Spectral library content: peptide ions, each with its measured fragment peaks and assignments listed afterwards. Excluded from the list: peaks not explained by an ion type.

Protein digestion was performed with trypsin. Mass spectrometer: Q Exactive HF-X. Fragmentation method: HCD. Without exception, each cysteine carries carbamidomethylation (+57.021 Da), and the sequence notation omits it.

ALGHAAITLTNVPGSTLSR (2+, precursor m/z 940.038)
- 110.073 115 <immonium H>
- 173.131 184 <int(LS-CO)>
- 175.122 136 <y1>
- 201.126 138 <int(LS)>
- 209.107 55 <int(HA)>
- 266.129 85 <int(GHA)>
- 337.167 114 <int(GHAA)>
- 351.218 273 <a4>
- 379.214 417 <b4>
- 422.258 211 <a5>
- 450.253 687 <b5>
- 493.294 156 <a6>
- 521.290 679 <b6>
- 606.380 118 <a7>
- 634.376 644 <b7>
- 717.401 999 <y7>
- 735.428 175 <b8>
- 816.473 121 <y8>
- 847.975 64 <y17^2>
- 930.515 219 <y9>
- 931.028 173 <p-H2O^2>
- 931.531 396 <p-NH3^2>
- 1031.562 423 <y10>
- 1144.649 259 <y11>
- 1162.677 273 <b12>
- 1245.697 741 <y12>
- 1358.784 344 <y13>
- 1429.822 452 <y14>
- 1500.865 233 <y15>
ID confidence: 99%

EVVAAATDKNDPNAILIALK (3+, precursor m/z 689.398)
- 102.057 143 <a1>
- 129.104 581 <y1-H2O>
- 130.089 114 <y1-NH3>
- 147.115 368 <y1>
- 201.126 999 <a2>
- 211.111 163 <b2-H2O>
- 229.122 880 <b2>
- 242.153 132 <int(VAA)>
- 244.132 108 <int(AAT)>
- 260.201 201 <y2>
- 310.180 440 <b3-H2O>
- 328.192 196 <b3>
- 331.238 302 <y3>
- 381.219 324 <b4-H2O>
- 399.232 109 <b4>
- 444.325 169 <y4>
- 452.260 142 <b5-H2O>
- 557.409 215 <y5>
- 670.494 128 <y6>
- 704.407 215 <y13-NH3^2>
- 763.442 183 <y14^2>
- 790.459 108 <y15-NH3^2>
- 798.963 253 <y15^2>
- 834.475 406 <y16^2>
- 869.999 410 <y17^2>
- 919.532 256 <y18^2>
- 952.634 368 <y9>
- 1181.705 156 <y11>
ID confidence: 99%

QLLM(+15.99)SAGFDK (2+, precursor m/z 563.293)
- 101.073 139 <a1>
- 120.083 999 <immonium F>
- 129.104 877 <y1-H2O>
- 130.088 393 <y1-NH3>
- 147.115 766 <y1>
- 214.158 615 <a2>
- 224.142 237 <b2-H2O>
- 242.154 223 <b2>
- 262.144 315 <y2>
- 338.212 352 <b3-NH3>
- 466.240 464 <y4>
- 485.249 134 <b4-NH3>
- 537.274 220 <y5>
- 554.287 891 <p-H2O^2>
- 624.307 764 <y6>
- 707.345 332 <y7-CH4SO>
- 771.343 397 <y7>
- 820.432 364 <y8-CH4SO>
- 884.427 380 <y8>
ID confidence: 99%